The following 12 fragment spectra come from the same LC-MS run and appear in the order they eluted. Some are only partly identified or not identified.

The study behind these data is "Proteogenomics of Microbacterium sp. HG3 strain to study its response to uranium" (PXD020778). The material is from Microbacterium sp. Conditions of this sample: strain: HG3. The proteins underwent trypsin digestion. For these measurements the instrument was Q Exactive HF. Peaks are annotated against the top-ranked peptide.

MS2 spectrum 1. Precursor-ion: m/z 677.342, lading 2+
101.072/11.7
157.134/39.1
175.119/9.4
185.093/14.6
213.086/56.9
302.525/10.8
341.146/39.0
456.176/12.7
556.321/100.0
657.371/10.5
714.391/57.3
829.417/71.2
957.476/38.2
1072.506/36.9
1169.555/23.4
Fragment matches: {"y1 +R": 175.119, "y6": 556.321, "y7 +T": 657.371, "y8 +G": 714.391, "y9 +N(deam)": 829.417, "y10 +Q": 957.476, "y11 +D": 1072.506, "y12 +P": 1169.555, "a2": 157.134, "internal PD-CO": 185.093, "internal PD": 213.086, "internal PDQ": 341.146, "internal PDQN(deam)": 456.176, "imm. Q": 101.072}
Peptide call: ALPDQN(deam)GTPAAAAR
P(correct): 99%
Explained intensity: 98% | Measured neutral mass: 1352.669 Da

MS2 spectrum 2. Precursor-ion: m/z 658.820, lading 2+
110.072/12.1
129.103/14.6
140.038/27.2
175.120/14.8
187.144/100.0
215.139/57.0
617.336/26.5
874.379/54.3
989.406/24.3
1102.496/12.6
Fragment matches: {"y1 +R": 175.120, "y8": 874.379, "y9 +D": 989.406, "y10 +I": 1102.496, "b2 +TL": 215.139, "a2": 187.144}
Peptide call: TLIDPN(deam)ATDEAR
P(correct): 80%
Measured neutral mass: 1315.625 Da

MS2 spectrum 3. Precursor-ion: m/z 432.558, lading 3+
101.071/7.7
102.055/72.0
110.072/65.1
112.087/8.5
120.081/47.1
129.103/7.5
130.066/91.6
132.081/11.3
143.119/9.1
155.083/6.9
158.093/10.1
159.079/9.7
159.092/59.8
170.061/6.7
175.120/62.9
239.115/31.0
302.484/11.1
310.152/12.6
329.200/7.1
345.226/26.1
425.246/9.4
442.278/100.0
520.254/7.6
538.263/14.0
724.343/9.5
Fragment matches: {"y1 +R": 175.120, "y3 +GL": 345.226, "y4 +P": 442.278, "b2 +HT": 239.115, "b3 +A": 310.152, "b5 +LD": 538.263, "b6 +W": 724.343, "y1-NH3": 158.093, "b5-H2O": 520.254, "internal PG": 155.083, "imm. E": 102.055, "imm. H": 110.072, "imm. R-NH3": 112.087, "imm. W": 159.092}
Peptide call: HTALDWEPGLR picked at isotope +1
P(correct): 50%
Close rivals: HTAIDWEPGLR picked at isotope +1 50%
These differ only by I and L, which have the same mass.
Measured neutral mass: 1294.652 Da (M+1 peak)

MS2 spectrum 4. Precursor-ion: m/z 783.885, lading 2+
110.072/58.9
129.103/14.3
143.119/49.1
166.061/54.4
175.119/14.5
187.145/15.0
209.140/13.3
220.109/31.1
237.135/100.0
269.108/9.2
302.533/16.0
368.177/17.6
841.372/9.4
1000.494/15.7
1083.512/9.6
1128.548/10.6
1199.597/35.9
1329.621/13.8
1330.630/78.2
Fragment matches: {"y1 +R": 175.119, "y12": 1329.621, "b2 +VH": 237.135, "b3 +M": 368.177, "a2": 209.140, "imm. H": 110.072, "y12 M+1": 1330.630}
Peptide call: VHMAQGADFYASLR picked at isotope +1
P(correct): 60%
Measured neutral mass: 1565.755 Da (M+1 peak)

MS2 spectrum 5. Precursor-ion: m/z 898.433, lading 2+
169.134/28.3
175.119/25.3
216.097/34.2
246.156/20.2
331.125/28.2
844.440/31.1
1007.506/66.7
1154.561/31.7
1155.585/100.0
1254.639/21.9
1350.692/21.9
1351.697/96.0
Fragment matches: {"y1 +R": 175.119, "y2 +A": 246.156, "y7": 844.440, "y8 +Y": 1007.506, "y9 +F": 1154.561, "y11 +PV": 1350.692, "b2 +TN": 216.097, "b3 +D": 331.125, "y11 M+1": 1351.697}
Peptide call: TNDNPVFYVQYAHAR picked at isotope +1
P(correct): 98%
Explained intensity: 70% | Measured neutral mass: 1794.851 Da (M+1 peak)

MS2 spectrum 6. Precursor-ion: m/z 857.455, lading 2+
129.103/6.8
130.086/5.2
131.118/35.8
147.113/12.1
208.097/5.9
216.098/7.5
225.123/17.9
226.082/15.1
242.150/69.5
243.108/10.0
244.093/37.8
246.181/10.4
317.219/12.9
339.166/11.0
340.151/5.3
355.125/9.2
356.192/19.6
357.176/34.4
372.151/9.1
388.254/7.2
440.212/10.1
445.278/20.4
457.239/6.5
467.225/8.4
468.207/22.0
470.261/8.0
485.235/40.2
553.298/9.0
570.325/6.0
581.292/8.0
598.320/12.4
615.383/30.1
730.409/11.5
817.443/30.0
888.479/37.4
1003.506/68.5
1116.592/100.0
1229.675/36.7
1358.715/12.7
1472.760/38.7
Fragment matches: {"y1 +K": 147.113, "y2 +V": 246.181, "y3 +A": 317.219, "y4 +A": 388.254, "y5 +G": 445.278, "y7 +GL": 615.383, "y8 +N(deam)": 730.409, "y9 +S": 817.443, "y10 +A": 888.479, "y11 +D": 1003.506, "y12 +L": 1116.592, "y13 +I": 1229.675, "y14 +E": 1358.715, "y15 +N": 1472.760, "b2 +LQ": 242.150, "b3 +N": 356.192, "b4 +E": 485.235, "b5 +I": 598.320, "y1-H2O": 129.103, "y1-NH3": 130.086, "b2-NH3": 225.123, "b3-NH3": 339.166, "b4-H2O": 467.225, "b4-NH3": 468.207, "b5-NH3": 581.292, "a4": 457.239, "a5": 570.325, "internal NE-CO": 216.098, "internal NE-H2O": 226.082, "internal QN": 243.108, "internal NE": 244.093, "internal NEI": 357.176, "internal QNE": 372.151, "internal NEIL": 470.261}
Peptide call: LQNEILDASN(deam)GLGAAVK
P(correct): 99%
Explained intensity: 91% | Measured neutral mass: 1712.895 Da

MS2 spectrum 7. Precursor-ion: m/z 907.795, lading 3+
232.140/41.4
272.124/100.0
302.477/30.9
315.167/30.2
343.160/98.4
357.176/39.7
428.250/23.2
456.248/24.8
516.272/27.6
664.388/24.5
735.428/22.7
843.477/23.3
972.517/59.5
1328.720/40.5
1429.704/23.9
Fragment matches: {"y2 +GR": 232.140, "y6": 664.388, "y7 +A": 735.428, "b3 +GVD": 272.124, "b4 +A": 343.160, "b5 +L": 456.248, "a4": 315.167, "a5": 428.250}
Peptide call: GVDALYDSPTPYIAAWHQAPVHVGR picked at isotope +1
P(correct): 90%
Explained intensity: 60% | Source protein: Galactose-1-phosphate uridylyltransferase (galT, A0A4Y4BC72) | Measured neutral mass: 2720.363 Da (M+1 peak)

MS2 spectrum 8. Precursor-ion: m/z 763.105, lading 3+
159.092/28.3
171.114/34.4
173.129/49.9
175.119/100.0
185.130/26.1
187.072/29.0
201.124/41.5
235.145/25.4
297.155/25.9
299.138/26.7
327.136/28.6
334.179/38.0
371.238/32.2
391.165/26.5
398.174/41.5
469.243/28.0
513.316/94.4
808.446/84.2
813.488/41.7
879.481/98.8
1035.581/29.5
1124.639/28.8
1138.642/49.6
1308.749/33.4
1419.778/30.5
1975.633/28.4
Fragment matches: {"y1 +R": 175.119, "y5": 513.316, "y8 +ASH": 808.446, "y9 +A": 879.481, "b2 +SL": 201.124, "b7": 813.488, "b10 +PLD": 1138.642, "b12 +VA": 1308.749, "a2": 173.129, "internal VA": 171.114, "internal LA": 185.130}
Peptide call: SLTLIREPLDVAVAASHPLAGR picked at isotope +1
P(correct): 90%
Explained intensity: 59% | Measured neutral mass: 2286.293 Da (M+1 peak)

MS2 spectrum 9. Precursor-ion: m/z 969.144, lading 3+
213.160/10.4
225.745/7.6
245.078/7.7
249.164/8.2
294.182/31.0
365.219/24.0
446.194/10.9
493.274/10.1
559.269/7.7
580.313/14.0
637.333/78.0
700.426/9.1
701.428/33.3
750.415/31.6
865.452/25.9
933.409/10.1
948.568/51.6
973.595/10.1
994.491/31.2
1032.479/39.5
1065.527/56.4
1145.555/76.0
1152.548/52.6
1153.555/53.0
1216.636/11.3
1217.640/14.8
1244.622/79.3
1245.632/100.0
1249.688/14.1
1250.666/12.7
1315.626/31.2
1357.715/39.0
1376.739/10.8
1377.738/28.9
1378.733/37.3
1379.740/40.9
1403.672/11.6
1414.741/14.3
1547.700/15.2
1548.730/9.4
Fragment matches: {"y2 +FK": 294.182, "y3 +A": 365.219, "y4 +Q": 493.274, "y5 +S": 580.313, "y6 +G": 637.333, "y7 +I": 750.415, "y8 +D": 865.452, "y9 +E": 994.491, "y10 +A": 1065.527, "y11 +S": 1152.548, "y12 +Y": 1315.626, "b9": 933.409, "b10 +V": 1032.479, "b11 +L": 1145.555, "b12 +V": 1244.622, "b13 +I": 1357.715, "b14 +G": 1414.741, "b23-H2O++": 1153.555, "a12": 1216.636, "internal VL": 213.160, "internal ED": 245.078, "a12 M+1": 1217.640, "b12 M+1": 1245.632}
Peptide call: GAEAFADRDVLVIGSSYSAEDIGSQAFK picked at isotope +2
P(correct): 99%
Explained intensity: 72% | Measured neutral mass: 2904.410 Da (M+2 peak)

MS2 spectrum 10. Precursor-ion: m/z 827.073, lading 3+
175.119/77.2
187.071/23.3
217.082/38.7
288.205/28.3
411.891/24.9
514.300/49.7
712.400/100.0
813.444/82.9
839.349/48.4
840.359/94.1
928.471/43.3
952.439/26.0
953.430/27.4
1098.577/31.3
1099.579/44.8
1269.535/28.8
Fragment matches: {"y1 +R": 175.119, "y2 +I": 288.205, "y4 +PE": 514.300, "y6 +PT": 712.400, "y7 +T": 813.444, "y8 +D": 928.471, "y10 +GL": 1098.577, "b8": 839.349, "b9 +I": 952.439, "internal DA": 187.071, "internal DT": 217.082, "b8 M+1": 840.359, "y10 M+1": 1099.579}
Peptide call: HEDALSDAIADELGLDTPTPEIR picked at isotope +1
P(correct): 90%
Explained intensity: 89% | Measured neutral mass: 2478.197 Da (M+1 peak)

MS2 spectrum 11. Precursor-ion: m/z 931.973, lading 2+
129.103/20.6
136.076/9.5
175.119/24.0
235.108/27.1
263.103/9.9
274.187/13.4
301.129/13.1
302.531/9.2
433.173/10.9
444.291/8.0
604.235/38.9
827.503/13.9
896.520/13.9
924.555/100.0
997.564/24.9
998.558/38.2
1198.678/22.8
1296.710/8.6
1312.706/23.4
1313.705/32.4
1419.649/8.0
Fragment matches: {"y1 +R": 175.119, "y2 +V": 274.187, "y4 +VA": 444.291, "y8": 896.520, "y9 +T": 997.564, "y12 +DTV": 1312.706, "b2 +DF": 263.103, "b4-H2O": 433.173, "a2": 235.108, "y12 M+1": 1313.705}
Peptide call: DFTSVDTVTHALMVAVR picked at isotope +1
P(correct): 90%
Explained intensity: 40% | Measured neutral mass: 1861.931 Da (M+1 peak)

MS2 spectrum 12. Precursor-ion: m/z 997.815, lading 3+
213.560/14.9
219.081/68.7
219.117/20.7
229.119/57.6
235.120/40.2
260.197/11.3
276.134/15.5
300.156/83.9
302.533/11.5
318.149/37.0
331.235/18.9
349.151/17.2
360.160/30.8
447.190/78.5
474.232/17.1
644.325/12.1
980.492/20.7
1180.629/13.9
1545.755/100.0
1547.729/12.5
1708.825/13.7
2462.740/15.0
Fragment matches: {"y2 +LK": 260.197, "y3 +A": 331.235, "y9": 980.492, "y14": 1545.755, "y15 +Y": 1708.825, "b2 +DI": 229.119, "b3 +A": 300.156, "b4 +M(ox)": 447.190, "internal AM(ox)": 219.081, "internal PH": 235.120, "internal FQ": 276.134, "internal AM(ox)V": 318.149, "internal NYA": 349.151}
Peptide call: DIAM(ox)VFQNYALYPHMTVAENMGFALK picked at isotope +1
P(correct): 85%
Explained intensity: 79% | Measured neutral mass: 2990.423 Da (M+1 peak)